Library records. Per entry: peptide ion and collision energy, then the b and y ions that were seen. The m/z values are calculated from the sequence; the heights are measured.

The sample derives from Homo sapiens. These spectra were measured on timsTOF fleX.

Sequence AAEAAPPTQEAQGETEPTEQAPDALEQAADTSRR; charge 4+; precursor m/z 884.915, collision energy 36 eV
414.198/0.90[b5] 519.300/0.76[y4] 715.355/0.76[y13^2+] 750.874/0.55[y14^2+] 814.903/1.00[y15^2+]
929.948/0.10[y17^2+] 978.474/0.94[y18^2+] 1093.520/0.61[y20^2+] 1165.548/0.40[b12] 1250.581/1.00[y23^2+]
1414.650/0.52[y26^2+]

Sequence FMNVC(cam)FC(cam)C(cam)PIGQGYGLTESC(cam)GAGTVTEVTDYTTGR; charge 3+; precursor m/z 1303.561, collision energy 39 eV
393.159/0.42[b3] 434.236/0.80[y4] 597.299/0.54[y5] 652.258/0.31[b5] 712.326/0.44[y6]
764.368/0.53[y15^2+] 799.327/0.40[b6] 813.374/0.21[y7] 844.383/0.88[y16^2+] 887.899/1.00[y17^2+]
912.442/0.63[y8] 959.357/0.47[b7] 1041.485/0.51[y9] 1087.997/0.32[y21^2+] 1119.388/0.18[b8]
1142.532/0.17[y10] 1198.040/0.42[y23^2+] 1241.601/0.12[y11] 1290.580/0.39[y25^2+] 1329.525/0.42[b10]
1342.649/0.40[y12] 1395.648/0.10[y27^2+] 1399.670/0.37[y13]

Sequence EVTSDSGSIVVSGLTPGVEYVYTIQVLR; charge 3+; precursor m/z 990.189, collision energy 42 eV
288.203/0.25[y2] 330.166/0.10[b3] 387.271/0.19[y3] 417.198/0.32[b4] 515.330/0.47[y4]
532.225/0.24[b5] 619.257/0.09[b6] 628.414/0.29[y5] 676.278/0.22[b7] 729.462/0.41[y6]
763.310/0.27[b8] 768.925/1.00[y13^2+] 819.448/0.42[y14^2+] 876.395/0.09[b9] 892.525/0.67[y7]
904.501/0.20[y16^2+] 948.017/0.31[y17^2+] 975.463/0.38[b10] 991.594/0.13[y8] 997.552/0.11[y18^2+]
1074.531/0.20[b11] 1154.657/0.23[y9] 1161.563/0.09[b12] 1218.585/0.06[b13] 1283.699/0.16[y10]
1320.200/0.20[y25^2+] 1331.669/0.21[b14] 1370.724/0.16[y26^2+] 1382.768/0.15[y11] 1432.717/0.27[b15]
1439.789/0.08[y12] 1536.842/0.19[y13] 1685.859/0.09[b18]

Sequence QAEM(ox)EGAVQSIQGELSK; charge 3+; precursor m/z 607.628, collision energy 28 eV
347.229/0.42[y3] 495.267/0.28[y9^2+] 533.293/0.49[y5] 661.352/0.93[y6] 662.245/0.12[b6]
673.352/0.72[y13^2+] 733.282/0.63[b7] 774.436/0.37[y7] 832.351/0.40[b8] 861.468/1.00[y8]
960.409/0.10[b9] 989.526/0.22[y9] 1047.441/0.49[b10]